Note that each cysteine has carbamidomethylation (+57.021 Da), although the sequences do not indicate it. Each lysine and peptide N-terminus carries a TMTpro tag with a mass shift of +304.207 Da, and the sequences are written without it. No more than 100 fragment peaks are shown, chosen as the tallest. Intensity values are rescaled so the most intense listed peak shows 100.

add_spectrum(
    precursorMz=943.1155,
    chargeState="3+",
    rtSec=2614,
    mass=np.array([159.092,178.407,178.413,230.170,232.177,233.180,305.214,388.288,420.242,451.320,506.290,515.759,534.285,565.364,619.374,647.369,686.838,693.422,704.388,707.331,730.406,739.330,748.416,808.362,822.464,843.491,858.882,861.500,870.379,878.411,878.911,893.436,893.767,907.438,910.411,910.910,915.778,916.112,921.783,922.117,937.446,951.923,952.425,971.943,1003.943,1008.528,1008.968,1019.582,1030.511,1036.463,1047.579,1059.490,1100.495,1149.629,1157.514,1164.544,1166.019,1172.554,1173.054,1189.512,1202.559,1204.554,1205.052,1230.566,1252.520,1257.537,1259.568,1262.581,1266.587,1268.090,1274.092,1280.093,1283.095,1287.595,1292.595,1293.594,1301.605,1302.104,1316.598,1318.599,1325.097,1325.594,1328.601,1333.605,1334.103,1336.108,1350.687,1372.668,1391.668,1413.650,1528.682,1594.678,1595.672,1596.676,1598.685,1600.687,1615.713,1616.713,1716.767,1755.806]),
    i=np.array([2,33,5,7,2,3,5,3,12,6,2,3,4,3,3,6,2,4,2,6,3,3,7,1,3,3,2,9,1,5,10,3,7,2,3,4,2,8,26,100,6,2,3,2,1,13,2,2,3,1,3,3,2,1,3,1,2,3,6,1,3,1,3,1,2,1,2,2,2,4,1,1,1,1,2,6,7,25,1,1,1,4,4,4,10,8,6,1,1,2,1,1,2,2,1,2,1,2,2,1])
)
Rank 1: DNLTLWTSDM(+15.99)QGDGEEQNK with a sodium ion in place of a proton (+21.982 Da) (unlocalised) (confidence 90%)
Protein match: 14-3-3 protein epsilon (YWHAE, P62258)
Protein positions: 226-244
Protein's organism: Homo sapiens
Ions assigned:
  921.783 precursor-CH4SO 3+
  420.242 b1
  861.500 b5
  748.416 b4
  937.446 precursor-NH3 3+
  647.369 b3
  1173.054 y18-CH4SO 2+ M+1
  707.331 y10-CH4SO 2+
  451.320 y1
  1350.687 b9
  305.214 cleaved tag
  534.285 b2
  693.422 y3
  739.330 y10 2+
  822.464 y4
  565.364 y2
  1047.579 b6
  843.491 b5-H2O
  619.374 a3
  1172.554 y18-CH4SO 2+
  1030.511 y6
  515.759 y6 2+
  730.406 b4-H2O
  1205.052 y18 2+ M+1
  1202.559 y8
  1716.767 y13-CH4SO
  1019.582 a6
  159.092 Imm-W
  1616.713 y12-CH4SO M+1
  1413.650 y10-CH4SO
  506.290 a2
  1615.713 y12-CH4SO
  1528.682 y11-CH4SO
  1204.554 y18 2+

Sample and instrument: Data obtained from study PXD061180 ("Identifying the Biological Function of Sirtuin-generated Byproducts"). Taxon: Homo sapiens. The sample: strain: HCT116; material: cell lysate; extract: soluble fraction after 48-58 °C heat gradient; multiplexed treatments: water control, O-acetyl-ADP-ribose, ADP-ribose, nicotinamide, NAD, AMP (1 mM each). Digestion protease: trypsin. The measurements used Orbitrap Fusion Lumos as the mass spectrometer and HCD for fragmentation.